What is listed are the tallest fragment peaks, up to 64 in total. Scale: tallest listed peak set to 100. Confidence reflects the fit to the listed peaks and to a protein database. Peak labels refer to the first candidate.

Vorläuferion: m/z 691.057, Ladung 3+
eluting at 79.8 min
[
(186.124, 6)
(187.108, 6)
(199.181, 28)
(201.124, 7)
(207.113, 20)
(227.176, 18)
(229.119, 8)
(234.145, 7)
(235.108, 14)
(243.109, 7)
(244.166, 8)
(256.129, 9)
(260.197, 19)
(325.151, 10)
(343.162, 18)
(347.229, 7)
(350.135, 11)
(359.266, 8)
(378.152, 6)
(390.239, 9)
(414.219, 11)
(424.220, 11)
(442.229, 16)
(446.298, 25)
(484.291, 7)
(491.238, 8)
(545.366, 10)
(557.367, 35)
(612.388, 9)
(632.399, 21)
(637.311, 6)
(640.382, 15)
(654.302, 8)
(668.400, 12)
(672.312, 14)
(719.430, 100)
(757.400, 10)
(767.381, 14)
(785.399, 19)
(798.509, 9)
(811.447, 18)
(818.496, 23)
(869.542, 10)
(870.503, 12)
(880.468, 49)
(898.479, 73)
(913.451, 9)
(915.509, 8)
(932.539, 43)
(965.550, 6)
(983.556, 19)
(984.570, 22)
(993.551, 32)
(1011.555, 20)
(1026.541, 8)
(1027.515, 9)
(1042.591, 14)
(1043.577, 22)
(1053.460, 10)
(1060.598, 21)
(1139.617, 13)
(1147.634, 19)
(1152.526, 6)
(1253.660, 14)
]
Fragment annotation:
260.20	y2 +LK
359.27	y3 +V
446.30	y4 +S
545.37	y5 +V
632.40	y6 +S
719.43	y7 +S
818.50	y8 +V
932.54	y9 +N
1060.60	y10 +Q
227.18	b2 +IL
390.24	b3 +Y
640.38	b5 +LH
811.45	b7 +GN
898.48	b8 +S
1011.56	b9 +I
1139.62	b10 +Q
1253.66	b11 +N
915.51	y9-NH3
1042.59	y10-H2O
1043.58	y10-NH3
880.47	b8-H2O
993.55	b9-H2O
199.18	a2
612.39	a5
187.11	int. VS
201.12	int. SI
243.11	int. QN
Peptide matches:
1) ILYLHGNSIQNVSSVSVLK: confident
Modified residues: none; Monoisotopic mass: 2070.1473 Da; Explained intensity: 59%; Backbone bonds with an ion: 14 of 18; From protein: Leucine-rich repeat-containing protein 51 (g.16398, A0A1B6GS89); Location: 118-136; Measured neutral mass: 2070.149 Da

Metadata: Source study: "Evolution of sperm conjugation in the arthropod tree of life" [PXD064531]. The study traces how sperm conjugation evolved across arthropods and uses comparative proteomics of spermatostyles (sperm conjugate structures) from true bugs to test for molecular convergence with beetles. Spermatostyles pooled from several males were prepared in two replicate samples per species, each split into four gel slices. Conditions of this sample: organism: Cuerna striata; material: spermatostyles (pooled from several males); extract: SDS-PAGE gel slice, in-gel tryptic digest; fraction: gel slice 4. Digestion enzyme: trypsin. MS/MS acquired on Orbitrap Fusion Lumos.